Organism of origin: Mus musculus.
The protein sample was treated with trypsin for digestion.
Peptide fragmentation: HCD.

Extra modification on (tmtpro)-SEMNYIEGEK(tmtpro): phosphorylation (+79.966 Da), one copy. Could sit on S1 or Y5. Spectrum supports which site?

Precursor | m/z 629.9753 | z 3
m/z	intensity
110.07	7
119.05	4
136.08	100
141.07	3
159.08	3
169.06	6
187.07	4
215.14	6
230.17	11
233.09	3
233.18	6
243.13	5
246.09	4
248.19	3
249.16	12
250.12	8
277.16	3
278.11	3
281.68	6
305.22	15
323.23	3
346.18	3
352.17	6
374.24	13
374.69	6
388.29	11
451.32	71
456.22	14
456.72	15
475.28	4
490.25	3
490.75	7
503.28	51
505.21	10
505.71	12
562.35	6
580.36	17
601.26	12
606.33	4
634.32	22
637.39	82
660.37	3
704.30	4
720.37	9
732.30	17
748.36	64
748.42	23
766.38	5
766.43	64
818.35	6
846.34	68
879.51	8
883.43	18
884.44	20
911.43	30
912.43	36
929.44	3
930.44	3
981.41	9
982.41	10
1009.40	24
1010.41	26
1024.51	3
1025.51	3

Modification at S1 explains b2 at 601.26, b3 at 732.30 and b4 at 846.34; modification at Y5 does not. With the modification at S1, the peptide reads (tmtpro)-S(ph)EMNYIEGEK(tmtpro).

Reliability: confident, 99%
Explained peaks: 136.08 -> imm(Y), 637.39 -> y3, 451.32 -> y1, 846.34 -> b4, 766.43 -> y4, 748.36 -> b4-H3PO4, 503.28 -> b2-H3PO4, 911.43 -> b5-H3PO4, 1010.41 -> b5 M+1, 1009.40 -> b5, 748.42 -> y4-H2O, 634.32 -> b3-H3PO4, 732.30 -> b3, 580.36 -> y2, 305.22 -> cleaved tag, 601.26 -> b2, 249.16 -> int YI-CO, 982.41 -> a5 M+1, 981.41 -> a5, 250.12 -> int NY-CO, 879.51 -> y5, 169.06 -> int EG-H2O, 215.14 -> int IE-CO, 281.68 -> y2-H2O++, 562.35 -> y2-H2O, 818.35 -> a4, 243.13 -> int IE, 704.30 -> a3, 187.07 -> int EG, 246.09 -> int MN, 159.08 -> int EG-CO, 278.11 -> int NY, 1025.51 -> b6-H3PO4 M+1, 1024.51 -> b6-H3PO4, 277.16 -> int YI